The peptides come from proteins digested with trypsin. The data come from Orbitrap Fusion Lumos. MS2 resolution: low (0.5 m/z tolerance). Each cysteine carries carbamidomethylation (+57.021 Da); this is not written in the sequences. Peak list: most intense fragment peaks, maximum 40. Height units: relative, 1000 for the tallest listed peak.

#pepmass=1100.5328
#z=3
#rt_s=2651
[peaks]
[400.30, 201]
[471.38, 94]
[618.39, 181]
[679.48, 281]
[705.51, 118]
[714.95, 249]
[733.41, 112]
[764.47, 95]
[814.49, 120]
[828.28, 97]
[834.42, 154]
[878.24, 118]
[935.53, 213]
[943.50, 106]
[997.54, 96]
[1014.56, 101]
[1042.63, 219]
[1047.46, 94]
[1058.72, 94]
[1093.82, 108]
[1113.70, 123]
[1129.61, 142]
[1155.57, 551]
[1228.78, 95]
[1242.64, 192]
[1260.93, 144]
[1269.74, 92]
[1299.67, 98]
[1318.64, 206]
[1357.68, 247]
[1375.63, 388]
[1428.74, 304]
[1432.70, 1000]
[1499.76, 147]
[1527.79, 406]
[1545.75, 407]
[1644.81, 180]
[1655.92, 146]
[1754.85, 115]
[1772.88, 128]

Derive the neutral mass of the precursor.
Computed: 3298.577 Da. Method: (m/z − 1.00728) × 3.

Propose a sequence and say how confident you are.
LDASEAAREVAEDAVQVLGGYGYTTDFAPQR - near certain

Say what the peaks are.
y3 at 400.30; y4 at 471.38; y5 at 618.39; y6 at 733.41; y7 at 834.42; y8 at 935.53; y10 at 1155.57; y11 at 1318.64; y12 at 1375.63; y13 at 1432.70; y14 at 1545.75; y15 at 1644.81; y16 at 1772.88; y21(2+) at 1129.61; b8 at 814.49; b9 at 943.50; b10 at 1042.63; b11 at 1113.70; b12 at 1242.64; b13(2+) at 679.48; b14 at 1428.74; b14(2+) at 714.95; b15 at 1527.79; b15(2+) at 764.47; b16 at 1655.92; b16(2+) at 828.28; a10 at 1014.56; b17(2+) or y16-18(2+) at 878.24; b17 or y16-18 at 1754.85